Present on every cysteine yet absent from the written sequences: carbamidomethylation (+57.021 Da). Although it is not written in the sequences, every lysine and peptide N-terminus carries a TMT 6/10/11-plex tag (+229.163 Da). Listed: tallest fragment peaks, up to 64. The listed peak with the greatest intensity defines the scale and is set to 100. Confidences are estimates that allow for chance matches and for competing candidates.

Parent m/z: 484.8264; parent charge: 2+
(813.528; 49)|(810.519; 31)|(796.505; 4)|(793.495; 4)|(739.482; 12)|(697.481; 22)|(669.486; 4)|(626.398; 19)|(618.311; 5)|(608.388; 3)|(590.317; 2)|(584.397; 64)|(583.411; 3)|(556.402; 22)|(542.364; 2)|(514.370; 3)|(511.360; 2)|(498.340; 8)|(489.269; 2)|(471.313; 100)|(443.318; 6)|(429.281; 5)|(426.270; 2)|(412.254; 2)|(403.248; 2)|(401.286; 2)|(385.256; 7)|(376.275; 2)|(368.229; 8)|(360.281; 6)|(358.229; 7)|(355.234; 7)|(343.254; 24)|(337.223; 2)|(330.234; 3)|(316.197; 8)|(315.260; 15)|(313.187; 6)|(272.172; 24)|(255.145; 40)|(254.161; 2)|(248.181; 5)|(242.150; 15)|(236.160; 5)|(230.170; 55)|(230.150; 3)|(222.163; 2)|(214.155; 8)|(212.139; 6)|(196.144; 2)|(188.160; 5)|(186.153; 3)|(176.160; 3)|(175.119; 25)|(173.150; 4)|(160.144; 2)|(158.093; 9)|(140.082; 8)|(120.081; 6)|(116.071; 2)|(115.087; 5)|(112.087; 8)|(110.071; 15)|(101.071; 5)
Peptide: LGALLPR
Certainty: fairly confident, 90%
Theoretical neutral mass: 967.6381 Da
Precursor mass error: +0.1 ppm
Order taken from the database: G2-A3
Matched peaks:
- 112.087: imm R-NH3
- 158.093: y1-NH3
- 175.119: y1
- 230.170: whole tag
- 242.150: internal GAL
- 254.161: y2-H2O
- 255.145: y2-NH3
- 272.172: y2
- 315.260: a1
- 343.254: b1
- 355.234: internal GALL
- 368.229: y3-NH3
- 385.256: y3
- 443.318: a3
- 471.313: b3
- 498.340: y4
- 556.402: a4
- 584.397: b4
- 626.398: y6
- 669.486: a5
- 697.481: b5

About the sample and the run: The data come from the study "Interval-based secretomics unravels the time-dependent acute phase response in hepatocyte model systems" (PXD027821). organism=Homo sapiens. Sample details: material: secretome (cell culture supernatant). Protease used: trypsin. Instrument | Q Exactive.